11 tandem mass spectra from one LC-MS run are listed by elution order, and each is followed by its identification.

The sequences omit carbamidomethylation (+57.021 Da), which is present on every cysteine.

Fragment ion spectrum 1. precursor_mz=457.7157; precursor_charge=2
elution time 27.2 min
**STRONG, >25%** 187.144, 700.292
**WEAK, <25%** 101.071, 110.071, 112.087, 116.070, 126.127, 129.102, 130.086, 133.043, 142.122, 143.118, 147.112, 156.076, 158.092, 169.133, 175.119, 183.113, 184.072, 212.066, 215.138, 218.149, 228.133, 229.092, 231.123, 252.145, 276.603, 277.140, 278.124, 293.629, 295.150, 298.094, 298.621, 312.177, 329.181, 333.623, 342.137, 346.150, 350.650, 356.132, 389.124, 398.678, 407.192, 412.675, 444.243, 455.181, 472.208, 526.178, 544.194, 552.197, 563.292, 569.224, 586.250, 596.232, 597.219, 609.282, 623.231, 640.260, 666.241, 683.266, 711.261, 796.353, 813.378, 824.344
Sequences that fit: {"TLNNCHR": "very strong, 99%"}
Calculated monoisotopic mass: 913.4188 Da
Protein match: Eosinophil cationic protein (RNASE3, P12724)
Protein positions: 94-100
Explained peaks: a2 187.144 | y5 700.292 | y1 175.119 | y5-NH3 683.266 | y4 586.250 | imm(H) 110.071 | y2 312.177 | y3 472.208 | b2 215.138 | y5++ 350.650 | y4-NH3 569.224 | y2-NH3 295.150 | y5-NH3++ 342.137 | y1-NH3 158.092 | y6 813.378 | imm(R-NH3) 112.087 | y6++ 407.192 | int(NNC) 389.124 | y3-NH3 455.181 | int(CH) 298.094 | int(NN) 229.092 | int(NNCH) 526.178 | y6-NH3++ 398.678 | y4++ 293.629 | y6-NH3 796.353 | b3 329.181 | int(LN) 228.133 | imm(C(cam)) 133.043

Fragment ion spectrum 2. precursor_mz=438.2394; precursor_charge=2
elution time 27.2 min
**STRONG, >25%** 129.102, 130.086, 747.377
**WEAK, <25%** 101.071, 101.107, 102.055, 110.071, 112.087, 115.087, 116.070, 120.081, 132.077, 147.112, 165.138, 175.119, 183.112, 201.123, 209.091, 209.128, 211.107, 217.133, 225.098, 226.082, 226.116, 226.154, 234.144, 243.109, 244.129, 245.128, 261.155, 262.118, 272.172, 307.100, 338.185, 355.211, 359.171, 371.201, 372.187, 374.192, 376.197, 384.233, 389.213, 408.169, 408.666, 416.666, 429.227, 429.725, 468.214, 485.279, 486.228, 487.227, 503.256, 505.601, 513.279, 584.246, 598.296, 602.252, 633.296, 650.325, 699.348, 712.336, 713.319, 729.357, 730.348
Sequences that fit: {"KPFNQNK": "very strong, 99%"}
Calculated monoisotopic mass: 874.4661 Da
Protein match: Receptor-type tyrosine-protein phosphatase C (PTPRC, P08575)
Protein positions: 674-680
Explained peaks: y1-H2O 129.102 | y6 747.377 | y1-NH3 130.086 | y5 650.325 | y1 147.112 | int(PF-CO) 217.133 | y4 503.256 | y6++ 374.192 | int(PFN) 359.171 | imm(F) 120.081 | int(NQ) 243.109 | int(PF) 245.128 | y6-NH3 730.348 | y2 261.155 | int(PFNQ) 487.227 | imm(Q) 101.071 | y3-NH3 372.187 | b3-H2O 355.211 | a1 101.107 | b2 226.154 | y4-NH3 486.228 | y2-NH3 244.129 | b2-NH3 209.128 | int(FN) 262.118 | y5-NH3 633.296 | b6-NH3 712.336 | y3-H2O 371.201 | b5-NH3 598.296 | y3 389.213 | precursor-NH3++ 429.725

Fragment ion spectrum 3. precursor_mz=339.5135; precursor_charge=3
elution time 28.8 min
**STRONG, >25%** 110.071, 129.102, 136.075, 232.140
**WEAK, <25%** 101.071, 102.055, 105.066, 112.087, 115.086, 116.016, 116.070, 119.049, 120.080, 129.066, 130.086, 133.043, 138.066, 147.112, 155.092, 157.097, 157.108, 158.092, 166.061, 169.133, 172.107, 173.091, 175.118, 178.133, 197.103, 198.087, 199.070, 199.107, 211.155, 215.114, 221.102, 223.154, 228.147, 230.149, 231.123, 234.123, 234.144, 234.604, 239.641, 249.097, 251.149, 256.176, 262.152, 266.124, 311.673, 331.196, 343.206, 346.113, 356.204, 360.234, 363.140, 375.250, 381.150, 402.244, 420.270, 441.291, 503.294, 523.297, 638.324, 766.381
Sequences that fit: {"LHQDYKGR": "very strong, 99%"}
Calculated monoisotopic mass: 1015.5199 Da
Protein match: Mucin-5B (MUC5B, Q9HC84)
Protein positions: 1014-1021
Explained peaks: imm(H) 110.071 | imm(Y) 136.075 | y2 232.140 | y1 175.118 | y3 360.234 | b2 251.149 | y1-NH3 158.092 | imm(R-NH3) 112.087 | y4 523.297 | int(HQD) 381.150 | y3-NH3++ 172.107 | y4++ 262.152 | y2-NH3 215.114 | imm(Q) 101.071 | a2 223.154 | int(HQ) 266.124 | y6 766.381 | y5 638.324 | y1-H2O 157.108 | y3-NH3 343.206

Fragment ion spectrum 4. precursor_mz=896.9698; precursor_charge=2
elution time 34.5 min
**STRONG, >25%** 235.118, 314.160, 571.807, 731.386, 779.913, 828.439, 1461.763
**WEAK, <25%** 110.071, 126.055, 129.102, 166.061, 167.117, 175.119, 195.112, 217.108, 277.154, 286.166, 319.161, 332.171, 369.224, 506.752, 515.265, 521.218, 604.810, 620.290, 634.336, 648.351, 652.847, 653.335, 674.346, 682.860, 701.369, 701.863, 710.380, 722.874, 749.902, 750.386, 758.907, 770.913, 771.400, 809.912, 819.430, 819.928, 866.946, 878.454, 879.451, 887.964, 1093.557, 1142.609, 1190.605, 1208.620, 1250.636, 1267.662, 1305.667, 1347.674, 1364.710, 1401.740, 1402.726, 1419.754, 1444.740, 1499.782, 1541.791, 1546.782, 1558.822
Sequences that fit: {"HPPPPPFQNQQRPPR": "very strong, 99%"}
Calculated monoisotopic mass: 1791.9281 Da
Protein match: Proline-rich protein 4 (PRR4, Q16378)
Protein positions: 82-96
Explained peaks: b3-H2O 314.160 | y14++ 828.439 | y13++ 779.913 | b2 235.118 | y12++ 731.386 | y12 1461.763 | y11++ 682.860 | y12-NH3++ 722.874 | precursor-H2O++ 887.964 | y13-NH3++ 771.400 | y13 1558.822 | imm(H) 110.071 | y11-NH3++ 674.346 | y3 369.224 | y12-NH3 1444.740 | int(PP) 195.112 | y14-NH3++ 819.928 | y11 1364.710 | y1 175.119 | int(PP-CO) 167.117 | y13-NH3 1541.791 | b2-H2O 217.108 | y10 1267.662 | b14++ 809.912 | y10-NH3 1250.636 | y7-NH3 878.454 | y10++ 634.336 | b9++ 506.752 | b3 332.171

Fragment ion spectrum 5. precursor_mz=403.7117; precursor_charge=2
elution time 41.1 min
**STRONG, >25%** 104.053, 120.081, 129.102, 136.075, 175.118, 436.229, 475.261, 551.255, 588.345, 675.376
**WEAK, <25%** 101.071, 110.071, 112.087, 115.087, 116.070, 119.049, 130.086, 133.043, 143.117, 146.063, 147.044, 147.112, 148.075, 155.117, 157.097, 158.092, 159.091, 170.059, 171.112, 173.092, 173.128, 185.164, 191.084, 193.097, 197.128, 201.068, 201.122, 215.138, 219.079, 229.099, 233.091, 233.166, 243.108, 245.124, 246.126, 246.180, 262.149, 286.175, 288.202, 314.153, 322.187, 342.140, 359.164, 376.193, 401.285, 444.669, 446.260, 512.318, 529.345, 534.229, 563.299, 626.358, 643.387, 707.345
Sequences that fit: {"MSLVNSR": "very strong, 99%"}
Calculated monoisotopic mass: 805.4116 Da
Explained peaks: y1 175.118 | y6 675.376 | imm(M) 104.053 | y5 588.345 | y4 475.261 | y1-NH3 158.092 | a2 191.084 | y3 376.193 | y3-NH3 359.164 | imm(R-NH3) 112.087 | y2 262.149 | b2 219.079 | y2-NH3 245.124 | b2-H2O 201.068 | b3-H2O 314.153

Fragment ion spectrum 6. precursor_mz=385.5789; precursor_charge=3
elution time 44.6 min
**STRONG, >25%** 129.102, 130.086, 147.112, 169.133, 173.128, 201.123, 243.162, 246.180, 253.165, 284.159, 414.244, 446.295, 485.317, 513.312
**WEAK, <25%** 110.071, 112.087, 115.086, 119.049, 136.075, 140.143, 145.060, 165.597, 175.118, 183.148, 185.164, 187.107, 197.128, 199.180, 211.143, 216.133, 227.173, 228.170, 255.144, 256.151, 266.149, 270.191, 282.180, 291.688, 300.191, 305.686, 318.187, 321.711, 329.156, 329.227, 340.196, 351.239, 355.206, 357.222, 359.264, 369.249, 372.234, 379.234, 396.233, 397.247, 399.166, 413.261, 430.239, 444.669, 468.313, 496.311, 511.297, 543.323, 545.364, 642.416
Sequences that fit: {"LRSGVPVSLVK": "very strong, 99%"}
Calculated monoisotopic mass: 1153.7183 Da
Protein match: BPI fold-containing family B member 1 (BPIFB1, Q8TDL5)
Protein positions: 442-452
Explained peaks: a5 485.317 | b4 414.244 | b5 513.312 | int(VP-CO) 169.133 | y1 147.112 | y4 446.295 | b2-NH3 253.165 | y1-H2O 129.102 | y2 246.180 | int(SL) 201.123 | int(SL-CO) 173.128 | int(PVS) 284.159 | y1-NH3 130.086 | int(VP) 197.128 | y5 545.364 | int(PVS-H2O) 266.149 | int(VSL-H2O) 282.180 | y6++ 321.711 | y6 642.416 | b2 270.191 | int(VSL) 300.191 | b3 357.222 | y3 359.264 | y2-H2O 228.170 | a3 329.227 | int(VS) 187.107 | int(SG) 145.060 | int(PVSLV) 496.311 | b6++ 305.686 | imm(R-NH3) 112.087 | b4-H2O 396.233 | b3-NH3 340.196

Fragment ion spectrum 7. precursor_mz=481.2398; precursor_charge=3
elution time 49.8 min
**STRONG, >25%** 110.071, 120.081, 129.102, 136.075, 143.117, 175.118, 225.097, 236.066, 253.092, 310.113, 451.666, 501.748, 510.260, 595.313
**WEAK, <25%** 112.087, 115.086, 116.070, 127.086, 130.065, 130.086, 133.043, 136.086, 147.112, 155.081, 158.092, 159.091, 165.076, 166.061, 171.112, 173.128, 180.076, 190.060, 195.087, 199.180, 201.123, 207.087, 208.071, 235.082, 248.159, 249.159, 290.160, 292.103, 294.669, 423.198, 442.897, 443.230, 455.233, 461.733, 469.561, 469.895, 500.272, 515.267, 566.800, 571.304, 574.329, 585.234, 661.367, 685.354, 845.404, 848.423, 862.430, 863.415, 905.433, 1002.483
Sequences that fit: {"DHGLPGYNAWRR": "very strong, 99%"}
Calculated monoisotopic mass: 1440.7011 Da
Explained peaks: y8++ 510.260 | imm(H) 110.071 | imm(Y) 136.075 | b2 253.092 | y1 175.118 | y10++ 595.313 | b3 310.113 | a2 225.097 | int(GL-CO) 143.117 | y8-NH3++ 501.748 | int(PG) 155.081 | b2-H2O 235.082 | b3-H2O 292.103 | imm(R-NH3) 112.087 | y7-NH3 905.433 | imm(W) 159.091 | y5-NH3 685.354 | y4-NH3 571.304 | y3-NH3 500.272 | y1-NH3 158.092 | int(HG) 195.087 | y9++ 566.800 | int(PG-CO) 127.086 | y11+++ 442.897 | y8-NH3 1002.483 | b4 423.198 | y7++ 461.733 | int(GL) 171.112 | y4++ 294.669

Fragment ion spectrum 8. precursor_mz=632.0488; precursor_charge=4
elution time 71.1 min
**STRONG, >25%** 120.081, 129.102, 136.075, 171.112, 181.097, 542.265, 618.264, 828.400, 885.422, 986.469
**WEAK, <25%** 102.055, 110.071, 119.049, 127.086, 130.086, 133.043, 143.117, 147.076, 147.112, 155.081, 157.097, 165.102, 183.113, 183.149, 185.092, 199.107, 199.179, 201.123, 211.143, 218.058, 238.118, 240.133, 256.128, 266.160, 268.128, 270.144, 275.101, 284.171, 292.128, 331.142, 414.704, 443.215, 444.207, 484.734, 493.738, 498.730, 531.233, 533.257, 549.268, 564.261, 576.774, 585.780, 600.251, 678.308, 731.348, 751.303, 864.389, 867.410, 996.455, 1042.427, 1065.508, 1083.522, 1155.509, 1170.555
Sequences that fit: {"YQKEEFCGLLSSPTGPLSSCHK": "very strong, 99%"}
Calculated monoisotopic mass: 2524.1726 Da
Protein match: IgGFc-binding protein (FCGBP, Q9Y6R7)
Explained peaks: imm(Y) 136.075 | imm(F) 120.081 | y10++ 542.265 | y8 885.422 | y5 618.264 | y7 828.400 | int(PT-H2O) 181.097 | y1-H2O 129.102 | y9 986.469 | int(GL) 171.112 | imm(C(cam)) 133.043 | y10 1083.522 | imm(H) 110.071 | b2 292.128 | y4 531.233 | y6 731.348 | y8++ 443.215 | b5-NH3++ 331.142 | y2 284.171 | y11++ 585.780 | int(PT) 199.107 | y7++ 414.704 | int(PL-CO) 183.149 | int(GP) 155.081 | b8 1042.427 | int(PTG-H2O) 238.118 | y1 147.112 | y2-H2O 266.160 | int(GL-CO) 143.117 | int(CG) 218.058 | y10-H2O++ 533.257 | int(GP-CO) 127.086 | b5 678.308 | imm(E) 102.055 | int(LS-H2O) 183.113 | b2-NH3 275.101 | int(LS) 201.123 | int(SP-CO) 157.097 | int(PTG) 256.128 | y11-H2O++ 576.774 | y1-NH3 130.086 | y8-H2O 867.410 | y9++ 493.738 | int(SP) 185.092 | b9 1155.509 | y5-H2O 600.251 | y10-H2O 1065.508 | y9-H2O++ 484.734 | b4 549.268 | y11 1170.555 | int(PL) 211.143

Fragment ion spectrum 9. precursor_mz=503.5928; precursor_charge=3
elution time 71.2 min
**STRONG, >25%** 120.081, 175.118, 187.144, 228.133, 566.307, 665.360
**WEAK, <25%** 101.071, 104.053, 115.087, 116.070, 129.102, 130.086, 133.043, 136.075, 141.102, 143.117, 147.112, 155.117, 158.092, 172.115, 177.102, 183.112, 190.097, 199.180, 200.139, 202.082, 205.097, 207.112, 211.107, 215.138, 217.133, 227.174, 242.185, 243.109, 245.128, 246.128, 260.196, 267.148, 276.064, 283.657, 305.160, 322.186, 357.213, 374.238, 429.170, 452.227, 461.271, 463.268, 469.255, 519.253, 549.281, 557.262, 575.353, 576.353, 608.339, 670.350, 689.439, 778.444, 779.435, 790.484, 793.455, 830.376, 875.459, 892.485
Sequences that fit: {"IKNQADCIPFFR": "very strong, 99%"}
Calculated monoisotopic mass: 1507.7606 Da
Protein match: Myeloperoxidase (MPO, P05164)
Protein positions: 303-314
Explained peaks: y4 566.307 | imm(F) 120.081 | y1 175.118 | y3 469.255 | imm(C(cam)) 133.043 | y2-NH3 305.160 | y4++ 283.657 | y4-NH3 549.281 | y2 322.186 | y1-NH3 158.092 | b6 670.350 | imm(Q) 101.071 | y3-NH3 452.227 | b7 830.376 | int(NQAD) 429.170 | b2 242.185

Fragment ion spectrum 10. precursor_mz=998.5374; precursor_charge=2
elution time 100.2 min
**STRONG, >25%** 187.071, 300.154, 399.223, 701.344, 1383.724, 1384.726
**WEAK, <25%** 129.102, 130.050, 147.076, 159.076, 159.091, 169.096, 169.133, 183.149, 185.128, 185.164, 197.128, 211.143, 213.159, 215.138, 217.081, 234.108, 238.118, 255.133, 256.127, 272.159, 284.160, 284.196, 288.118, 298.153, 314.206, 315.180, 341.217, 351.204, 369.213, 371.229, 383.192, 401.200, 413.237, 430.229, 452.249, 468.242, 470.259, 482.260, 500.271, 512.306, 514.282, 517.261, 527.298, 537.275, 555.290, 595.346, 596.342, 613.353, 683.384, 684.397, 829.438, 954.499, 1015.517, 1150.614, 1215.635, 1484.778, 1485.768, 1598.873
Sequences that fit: {"DALVLTPASLWKPSSPVSQ": "very strong, 99%"}
Calculated monoisotopic mass: 1995.0677 Da
Protein match: BPI fold-containing family B member 1 (BPIFB1, Q8TDL5)
Protein positions: 466-484
Explained peaks: b3 300.154 | b4 399.223 | y13 isotope 1384.726 | y7 701.344 | b2 187.071 | y13 1383.724 | y2 234.108 | y8 829.438 | y4 430.229 | int(PASLWK) 683.384 | int(PASLW) 555.290 | int(LV) 213.159 | y14 isotope 1485.768 | int(PASL) 369.213 | a3 272.159 | b5 512.306 | y9 1015.517 | int(LT) 215.138 | b6 613.353 | int(WK) 315.180 | y2-NH3 217.081 | a2 159.076 | y1 147.076 | imm(W) 159.091 | y14 1484.778 | int(LV-CO) 185.164 | int(PAS) 256.127 | int(ALV) 284.196 | int(PA) 169.096 | a4 371.229 | b6-H2O 595.346 | int(PSSPV) 468.242 | int(PV) 197.128 | y11 1215.635 | int(VLT) 314.206 | int(SPV) 284.160 | int(PAS-H2O) 238.118 | int(AL) 185.128 | y5 517.261 | int(PV-CO) 169.133 | y1-NH3 130.050

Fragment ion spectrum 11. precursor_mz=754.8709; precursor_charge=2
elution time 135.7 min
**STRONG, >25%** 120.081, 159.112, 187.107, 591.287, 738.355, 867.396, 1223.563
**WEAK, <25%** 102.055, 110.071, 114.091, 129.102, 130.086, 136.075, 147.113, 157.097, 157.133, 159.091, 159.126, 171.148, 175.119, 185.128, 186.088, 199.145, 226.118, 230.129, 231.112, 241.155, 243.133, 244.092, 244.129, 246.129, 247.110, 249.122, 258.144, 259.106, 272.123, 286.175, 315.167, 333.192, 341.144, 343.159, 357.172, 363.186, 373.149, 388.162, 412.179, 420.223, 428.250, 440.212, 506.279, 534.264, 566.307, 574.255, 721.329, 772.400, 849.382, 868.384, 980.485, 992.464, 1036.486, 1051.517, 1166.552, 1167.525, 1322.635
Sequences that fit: {"SVVGDALEFGNSWK": "very strong, 99%"}
Calculated monoisotopic mass: 1507.7307 Da
Protein match: Mucin-5B (MUC5B, Q9HC84)
Protein positions: 1043-1056
Explained peaks: a2 159.112 | b2 187.107 | y11 1223.563 | imm(F) 120.081 | y6 738.355 | y7 867.396 | y5 591.287 | y8 980.485 | y1-H2O 129.102 | int(VGD) 272.123 | y12 1322.635 | y1 147.113 | y9 1051.517 | y2 333.192 | y10 1166.552 | int(GNS) 259.106 | y3 420.223 | y7-H2O 849.382 | y4 534.264 | int(GDA) 244.092 | y1-NH3 130.086 | int(VGDA) 343.159 | b3 286.175 | int(LE) 243.133 | b5-H2O 440.212 | imm(W) 159.091 | imm(E) 102.055 | int(VG) 157.097 | int(AL) 185.128 | int(VV-CO) 171.148 | int(AL-CO) 157.133 | int(NSW) 388.162 | int(VV) 199.145 | y5-NH3 574.255 | y6-NH3 721.329

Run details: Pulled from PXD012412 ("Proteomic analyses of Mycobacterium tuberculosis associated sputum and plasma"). The study's record names Mycobacterium tuberculosis and Homo sapiens. Proteomic survey of sputum and blood plasma from people with active tuberculosis, latent tuberculosis and healthy individuals, aiming to find biomarkers that distinguish infection outcomes. Experimental condition: extract: FASP tryptic digest. Proteins were subjected to digestion with trypsin. Instrument used: Q Exactive. Fragmentation used: HCD.